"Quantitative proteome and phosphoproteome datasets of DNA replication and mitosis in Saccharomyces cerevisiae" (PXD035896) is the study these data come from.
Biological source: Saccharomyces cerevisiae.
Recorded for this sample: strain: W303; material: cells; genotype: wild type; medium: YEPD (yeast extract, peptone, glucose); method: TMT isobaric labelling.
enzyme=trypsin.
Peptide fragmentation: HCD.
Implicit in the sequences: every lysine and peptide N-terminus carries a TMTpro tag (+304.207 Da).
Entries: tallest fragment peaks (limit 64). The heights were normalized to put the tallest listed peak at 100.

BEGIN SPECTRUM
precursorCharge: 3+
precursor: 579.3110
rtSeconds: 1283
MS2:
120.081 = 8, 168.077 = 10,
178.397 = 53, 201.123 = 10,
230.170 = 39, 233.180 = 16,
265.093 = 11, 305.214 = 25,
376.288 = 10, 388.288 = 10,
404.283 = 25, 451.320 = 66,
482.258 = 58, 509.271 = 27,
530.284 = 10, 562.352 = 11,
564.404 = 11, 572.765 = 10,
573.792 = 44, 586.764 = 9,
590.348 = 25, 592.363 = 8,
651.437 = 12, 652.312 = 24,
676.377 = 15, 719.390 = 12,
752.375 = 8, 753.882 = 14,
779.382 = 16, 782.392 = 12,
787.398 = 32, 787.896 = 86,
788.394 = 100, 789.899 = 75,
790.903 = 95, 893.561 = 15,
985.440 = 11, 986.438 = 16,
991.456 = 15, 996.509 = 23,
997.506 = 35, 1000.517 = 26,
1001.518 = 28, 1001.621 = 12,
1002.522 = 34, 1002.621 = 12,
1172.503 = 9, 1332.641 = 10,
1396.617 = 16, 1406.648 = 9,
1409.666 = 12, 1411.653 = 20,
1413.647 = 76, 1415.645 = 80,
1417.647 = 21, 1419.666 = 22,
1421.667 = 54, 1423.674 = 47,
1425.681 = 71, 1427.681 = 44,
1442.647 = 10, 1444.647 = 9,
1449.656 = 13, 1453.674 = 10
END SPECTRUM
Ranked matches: {"VADENGMELK and a sodium ion in place of a proton (+21.982 Da), position not fixed by the fragments": "good, 90%"}
Species: Saccharomyces cerevisiae
Precursor neutral mass: 1734.911 Da
Matched peaks: 451.320 = y1, 573.792 = y7++, 509.271 = y6++, 305.214 = whole tag, 590.348 = b3, 404.283 = b1, 719.390 = b4, 564.404 = y2, 562.352 = a3, 1332.641 = y9, 376.288 = a1